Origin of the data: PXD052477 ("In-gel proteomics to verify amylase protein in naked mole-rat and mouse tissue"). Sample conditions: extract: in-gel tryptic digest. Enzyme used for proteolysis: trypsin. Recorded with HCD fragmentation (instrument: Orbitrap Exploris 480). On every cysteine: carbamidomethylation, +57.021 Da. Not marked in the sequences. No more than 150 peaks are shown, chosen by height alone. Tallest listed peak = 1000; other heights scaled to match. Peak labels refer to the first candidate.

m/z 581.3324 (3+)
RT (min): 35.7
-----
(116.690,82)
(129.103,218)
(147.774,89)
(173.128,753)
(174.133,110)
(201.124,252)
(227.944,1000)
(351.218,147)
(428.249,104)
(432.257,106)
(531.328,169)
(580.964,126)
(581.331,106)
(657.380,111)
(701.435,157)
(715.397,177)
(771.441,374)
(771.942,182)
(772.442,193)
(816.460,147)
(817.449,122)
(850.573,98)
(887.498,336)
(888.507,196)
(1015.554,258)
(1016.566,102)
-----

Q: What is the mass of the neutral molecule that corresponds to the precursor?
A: 1740.975 Da. Working: subtract the proton mass 1.00728 from the m/z, then multiply by 3.

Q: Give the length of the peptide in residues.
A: Peptide length = 16 residues.

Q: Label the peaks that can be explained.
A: y3 at 432.257, y4 at 531.328, y6 at 701.435, y6^2+ at 351.218, y7 at 816.460, y8 at 887.498, y9 at 1015.554, y12^2+ at 657.380, y14^2+ at 771.441, b2 at 201.124, b8^2+ at 428.249, a2 at 173.128, prec^3+ at 581.331, a2 13C at 174.133, y14^2+ 13C at 771.942, y14^2+ 13C2 at 772.442, y8 13C at 888.507, y9 13C at 1016.566

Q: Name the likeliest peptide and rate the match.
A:
* TVLDKAVQADGLVKER (99%)

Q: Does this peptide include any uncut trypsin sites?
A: Missed cleavage count: 2; located after K5 and K14.

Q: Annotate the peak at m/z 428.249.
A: The peak at m/z 428.249 is the ion b8^2+, which here means the first 8 residues (TVLDKAVQ), charge 2+.